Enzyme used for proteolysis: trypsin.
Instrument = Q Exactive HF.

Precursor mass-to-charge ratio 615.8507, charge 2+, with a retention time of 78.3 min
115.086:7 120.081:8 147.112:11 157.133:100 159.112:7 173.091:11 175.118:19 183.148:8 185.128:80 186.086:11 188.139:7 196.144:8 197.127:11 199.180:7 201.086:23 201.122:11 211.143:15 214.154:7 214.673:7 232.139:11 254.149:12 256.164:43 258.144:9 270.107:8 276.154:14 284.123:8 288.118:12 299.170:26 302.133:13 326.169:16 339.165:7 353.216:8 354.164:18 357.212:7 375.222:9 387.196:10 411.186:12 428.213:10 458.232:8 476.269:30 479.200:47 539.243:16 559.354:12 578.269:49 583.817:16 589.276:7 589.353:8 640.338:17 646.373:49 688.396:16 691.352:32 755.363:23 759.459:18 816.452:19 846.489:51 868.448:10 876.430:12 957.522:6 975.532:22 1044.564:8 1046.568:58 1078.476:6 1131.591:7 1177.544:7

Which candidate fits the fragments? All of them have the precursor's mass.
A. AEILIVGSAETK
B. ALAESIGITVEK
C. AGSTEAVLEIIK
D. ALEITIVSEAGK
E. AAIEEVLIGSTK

B
Matches (b and y ions) = 3 for A, 12 for B, 1 for C, 3 for D and 4 for E.

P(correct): 99%
Ion assignments: y1 at 147.112, a2 at 157.133, internal AE-CO at 173.091, b2 at 185.128, internal AE at 201.086, internal SI at 201.122, b3 at 256.164, y2-H2O at 258.144, internal AES-H2O at 270.107, y2 at 276.154, internal AES at 288.118, y3-H2O at 357.212, y3 at 375.222, y4 at 476.269, y5 at 589.353, y6 at 646.373, y7 at 759.459, y8 at 846.489, y9-H2O at 957.522, y9 at 975.532, y10 at 1046.568